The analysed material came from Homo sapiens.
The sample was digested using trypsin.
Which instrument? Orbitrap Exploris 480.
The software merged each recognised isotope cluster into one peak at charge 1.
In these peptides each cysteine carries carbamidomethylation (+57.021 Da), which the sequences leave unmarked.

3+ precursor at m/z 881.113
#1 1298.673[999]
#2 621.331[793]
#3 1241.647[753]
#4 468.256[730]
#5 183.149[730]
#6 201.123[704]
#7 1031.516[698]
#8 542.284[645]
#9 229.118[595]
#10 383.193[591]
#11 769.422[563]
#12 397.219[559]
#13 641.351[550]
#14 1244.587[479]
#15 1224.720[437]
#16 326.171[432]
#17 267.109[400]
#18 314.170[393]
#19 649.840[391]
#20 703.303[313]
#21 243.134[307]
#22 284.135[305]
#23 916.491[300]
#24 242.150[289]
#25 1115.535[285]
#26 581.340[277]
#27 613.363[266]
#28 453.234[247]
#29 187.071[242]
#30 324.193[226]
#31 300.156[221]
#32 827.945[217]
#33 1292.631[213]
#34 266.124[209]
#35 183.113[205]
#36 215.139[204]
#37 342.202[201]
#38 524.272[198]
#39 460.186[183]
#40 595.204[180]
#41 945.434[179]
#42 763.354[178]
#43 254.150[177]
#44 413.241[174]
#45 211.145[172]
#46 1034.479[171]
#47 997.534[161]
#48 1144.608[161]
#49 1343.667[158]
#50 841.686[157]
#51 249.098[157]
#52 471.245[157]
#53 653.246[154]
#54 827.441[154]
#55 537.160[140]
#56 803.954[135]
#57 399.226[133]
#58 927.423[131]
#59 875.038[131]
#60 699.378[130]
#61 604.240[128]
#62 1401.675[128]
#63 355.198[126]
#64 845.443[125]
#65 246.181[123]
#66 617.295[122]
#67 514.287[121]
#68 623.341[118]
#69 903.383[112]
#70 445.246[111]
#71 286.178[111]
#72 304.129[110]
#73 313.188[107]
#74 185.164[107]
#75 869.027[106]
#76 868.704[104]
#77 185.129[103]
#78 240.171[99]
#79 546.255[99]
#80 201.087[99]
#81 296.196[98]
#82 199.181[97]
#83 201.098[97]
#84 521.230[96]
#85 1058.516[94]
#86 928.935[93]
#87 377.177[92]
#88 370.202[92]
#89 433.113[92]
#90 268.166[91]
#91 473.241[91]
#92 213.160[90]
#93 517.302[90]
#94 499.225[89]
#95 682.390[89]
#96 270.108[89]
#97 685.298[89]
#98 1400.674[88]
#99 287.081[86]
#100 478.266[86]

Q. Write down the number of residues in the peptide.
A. 25 residues long.

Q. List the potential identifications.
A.
1. EVLEAVGSCLGEVGPIDFSTIAIQH | very high, 99%

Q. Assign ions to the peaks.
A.
  1298.67 y12
  621.33 y11++
  1241.65 y11
  468.26 y4
  183.15 PI-CO internal
  201.12 a2
  1031.52 y9
  542.28 b5
  229.12 b2
  383.19 EVGP internal
  769.42 y7
  397.22 y3
  641.35 b6
  1244.59 b12
  326.17 PID internal
  267.11 y2-NH3
  314.17 LEA internal
  649.84 y12++
  243.13 LE internal
  284.14 y2
  916.49 y8
  242.15 IQ internal
  1115.54 b11
  581.34 y5
  453.23 b4-H2O
  187.07 GE internal
  324.19 b3-H2O
  300.16 EAV internal
  266.12 y2-H2O
  215.14 TI internal
  342.20 b3
  524.27 b5-H2O
  460.19 CLGE internal
  945.43 b9
  254.15 VGP internal
  413.24 VLEA internal
  211.15 PI internal
  1144.61 y10
  471.25 b4
  399.23 LGEV internal
  927.42 b9-H2O
  699.38 y13++
  1401.68 b14 isotope
  514.29 a5
  623.34 b6-H2O
  286.18 TIA internal
  313.19 AIQ internal
  185.16 VL-CO internal
  185.13 IA internal
  201.09 EA internal
  1058.52 b10
  268.17 GPI internal
  473.24 PIDF internal
  213.16 VL internal
  682.39 y6
  1400.67 b14